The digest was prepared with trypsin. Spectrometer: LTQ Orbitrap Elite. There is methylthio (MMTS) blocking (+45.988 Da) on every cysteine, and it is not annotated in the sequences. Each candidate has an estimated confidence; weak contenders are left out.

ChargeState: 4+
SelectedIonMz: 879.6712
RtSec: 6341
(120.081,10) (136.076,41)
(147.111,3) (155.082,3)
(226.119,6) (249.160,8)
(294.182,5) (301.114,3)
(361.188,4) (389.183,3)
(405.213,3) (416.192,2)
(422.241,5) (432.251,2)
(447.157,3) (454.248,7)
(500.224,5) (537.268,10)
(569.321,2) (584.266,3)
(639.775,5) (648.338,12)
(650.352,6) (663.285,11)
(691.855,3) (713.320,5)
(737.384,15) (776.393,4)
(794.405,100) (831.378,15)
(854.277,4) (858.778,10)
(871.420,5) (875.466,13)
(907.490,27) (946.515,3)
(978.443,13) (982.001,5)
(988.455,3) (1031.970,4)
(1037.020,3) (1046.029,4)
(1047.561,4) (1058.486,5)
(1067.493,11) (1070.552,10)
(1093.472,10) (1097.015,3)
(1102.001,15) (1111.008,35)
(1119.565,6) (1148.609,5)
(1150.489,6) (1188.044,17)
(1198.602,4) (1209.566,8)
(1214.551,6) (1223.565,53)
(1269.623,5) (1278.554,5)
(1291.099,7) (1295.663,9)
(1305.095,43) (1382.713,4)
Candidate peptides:
  DNNRYPAFN(+0.98)GQFQSVVHSASPGAYIGSIDQFK (near certain, 99%)
Modifications: deamidation on N9 | Molecular formula: C157H227N43O50 | Monoisotopic mass: 3514.6542 Da | Share of listed intensity explained: 87% | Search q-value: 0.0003 | Residues whose order the peaks leave open: D1-R4, P6-A7, S14-H17
Annotated peaks: imm. F = 120.081, imm. Y = 136.076, y_1 = 147.111, int PG = 155.082, int PGA = 226.119, y_2 = 294.182, int N(+0.98)GQ = 301.114, int PGAY = 389.183, y_3-NH3 = 405.213, b_7²⁺ = 416.192, y_3 = 422.241, y_8²⁺ = 454.248, b_4 = 500.224, y_4 = 537.268, b_11²⁺ = 639.775, y_12²⁺ = 648.338, y_5 = 650.352, b_5 = 663.285, y_13²⁺ = 691.855, b_12²⁺ = 713.320, y_6 = 737.384, y_7-H2O = 776.393, y_7 = 794.405, b_7 = 831.378, y_8 = 907.490, b_8 = 978.443, y_19²⁺ = 982.001, b_17²⁺ = 988.455, b_18²⁺ = 1031.970, y_20-H2O²⁺ = 1037.020, y_20²⁺ = 1046.029, b_19-H2O²⁺ = 1058.486, b_19²⁺ = 1067.493, y_9 = 1070.552, b_9 = 1093.472, b_20-H2O²⁺ = 1102.001, b_20²⁺ = 1111.008, y_21²⁺ = 1119.565, b_10 = 1150.489, b_22²⁺ = 1188.044, y_11 = 1198.602, b_23-H2O²⁺ = 1214.551, b_23²⁺ = 1223.565, y_24²⁺ = 1269.623, b_11 = 1278.554, y_12 = 1295.663, b_24²⁺ = 1305.095